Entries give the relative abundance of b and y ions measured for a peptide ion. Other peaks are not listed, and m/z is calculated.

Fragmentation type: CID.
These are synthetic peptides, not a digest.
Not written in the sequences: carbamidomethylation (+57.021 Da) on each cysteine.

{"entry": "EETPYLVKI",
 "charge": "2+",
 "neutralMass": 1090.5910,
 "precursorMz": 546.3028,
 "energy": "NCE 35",
 "peaks": {"260.197": [100, "y2"], "732.465": [33, "y6"], "359.265": [27, "y3"], "832.409": [27, "b7"], "833.513": [22, "y7"], "472.349": [16, "y4"], "480.755": [15, "b8²⁺"], "733.340": [12, "b6"], "417.260": [10, "y7²⁺"], "360.140": [6, "b3"], "259.092": [4, "b2"], "635.413": [3, "y5"], "960.504": [3, "b8"]}}

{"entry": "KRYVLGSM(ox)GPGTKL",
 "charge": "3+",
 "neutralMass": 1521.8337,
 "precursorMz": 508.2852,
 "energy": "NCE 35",
 "peaks": {"696.377": [100, "b13²⁺"], "572.340": [91, "y6"], "632.329": [91, "b12²⁺"], "863.429": [53, "y9"], "476.258": [35, "b8²⁺"], "660.419": [32, "b5"], "260.197": [26, "y2"], "330.713": [26, "b5²⁺"], "488.760": [26, "y10²⁺"], "515.319": [26, "y5"], "697.877": [24, "y13²⁺"], "719.376": [24, "y7"], "547.335": [21, "b4"], "581.805": [21, "b11²⁺"], "717.441": [21, "b6"], "360.191": [18, "y7²⁺"], "432.218": [15, "y9²⁺"], "806.408": [15, "y8"], "403.707": [12, "y8²⁺"], "804.473": [12, "b7"], "258.163": [9, "y5²⁺"], "361.245": [9, "y3"], "402.740": [9, "b7²⁺"], "418.266": [9, "y4"], "448.267": [9, "b3"], "274.171": [6, "b4²⁺"], "286.674": [6, "y6²⁺"], "359.224": [6, "b6²⁺"], "619.826": [6, "y12²⁺"], "285.203": [3, "b2"], "553.295": [3, "b10²⁺"], "976.513": [3, "y10"], "1008.530": [3, "b9"]}}

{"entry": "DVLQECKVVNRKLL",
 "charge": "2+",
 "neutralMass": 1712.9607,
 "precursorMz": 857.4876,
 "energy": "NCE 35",
 "peaks": {"799.974": [100, "y13²⁺"], "742.493": [97, "y6"], "791.940": [90, "b13²⁺"], "735.398": [29, "b12²⁺"], "841.562": [22, "y7"], "643.425": [19, "y5"], "750.440": [16, "y12²⁺"], "1129.687": [16, "y9"], "1258.730": [11, "y10"], "671.351": [10, "b11²⁺"], "693.898": [10, "y11²⁺"], "969.657": [10, "y8"], "972.482": [10, "b8"], "593.300": [7, "b10²⁺"], "745.319": [7, "b6"], "1071.550": [7, "b9"], "529.382": [5, "y4"], "565.347": [5, "y9²⁺"], "585.288": [5, "b5"], "1386.789": [5, "y11"], "485.332": [4, "y8²⁺"], "1341.694": [4, "b11"], "328.187": [3, "b3"], "373.281": [3, "y3"], "456.245": [3, "b4"], "486.745": [3, "b8²⁺"], "873.413": [3, "b7"], "1185.593": [3, "b10"], "437.210": [1, "b7²⁺"], "629.869": [1, "y10²⁺"]}}

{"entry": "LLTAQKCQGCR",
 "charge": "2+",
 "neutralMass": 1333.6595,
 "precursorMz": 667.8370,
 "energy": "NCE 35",
 "peaks": {"554.753": [100, "y9²⁺"], "680.260": [52, "y5"], "808.355": [41, "y6"], "936.414": [33, "y7"], "504.229": [23, "y8²⁺"], "611.295": [23, "y10²⁺"], "1108.499": [23, "y9"], "1007.451": [17, "y8"], "520.230": [13, "y4"], "392.171": [12, "y3"], "328.223": [8, "b3"], "527.319": [7, "b5"], "468.711": [6, "y7²⁺"], "815.444": [6, "b7"], "943.503": [6, "b8"], "227.175": [5, "b2"], "655.414": [5, "b6"], "1160.555": [4, "b10"], "335.150": [3, "y2"], "399.260": [3, "b4"], "1000.524": [3, "b9"], "404.681": [2, "y6²⁺"], "500.766": [1, "b9²⁺"]}}

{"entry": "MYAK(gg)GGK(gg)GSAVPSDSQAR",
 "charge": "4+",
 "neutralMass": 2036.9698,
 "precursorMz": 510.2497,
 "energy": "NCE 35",
 "peaks": {"639.817": [100, "b11²⁺"], "380.683": [49, "y7²⁺"], "576.274": [22, "y5"], "426.880": [16, "b11³⁺"], "590.282": [9, "b10²⁺"], "482.737": [5, "b7²⁺"], "295.111": [4, "b2"], "459.231": [4, "b12³⁺"], "477.571": [4, "y14³⁺"], "760.358": [4, "y7"], "461.247": [3, "y4"], "488.242": [3, "b13³⁺"], "608.286": [3, "b4"], "366.148": [2, "b3"], "526.584": [2, "b14³⁺"], "555.595": [2, "b15³⁺"], "581.963": [2, "y16³⁺"], "598.281": [2, "b16³⁺"], "636.317": [2, "y17³⁺"], "663.306": [2, "y6"], "246.156": [1, "y2"], "374.215": [1, "y3"], "465.736": [1, "y9²⁺"], "665.308": [1, "b5"], "731.859": [1, "b13²⁺"], "789.372": [1, "b14²⁺"]}}

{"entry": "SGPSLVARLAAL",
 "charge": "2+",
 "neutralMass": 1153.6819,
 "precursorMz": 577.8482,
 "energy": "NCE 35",
 "peaks": {"512.301": [100, "b11²⁺"], "952.557": [47, "b10"], "476.782": [41, "b10²⁺"], "713.467": [35, "y7"], "505.821": [23, "y10²⁺"], "614.398": [20, "y6"], "203.139": [11, "y2"], "442.230": [9, "b5"], "541.298": [9, "b6"], "543.361": [9, "y5"], "768.436": [9, "b8"], "881.520": [9, "b9"], "441.264": [7, "b9²⁺"], "1023.595": [5, "b11"], "612.335": [4, "b7"], "826.551": [4, "y8"], "387.260": [3, "y4"], "534.332": [3, "y11²⁺"], "274.176": [2, "y3"], "413.779": [2, "y8²⁺"], "384.722": [1, "b8²⁺"], "457.295": [1, "y9²⁺"], "913.583": [1, "y9"]}}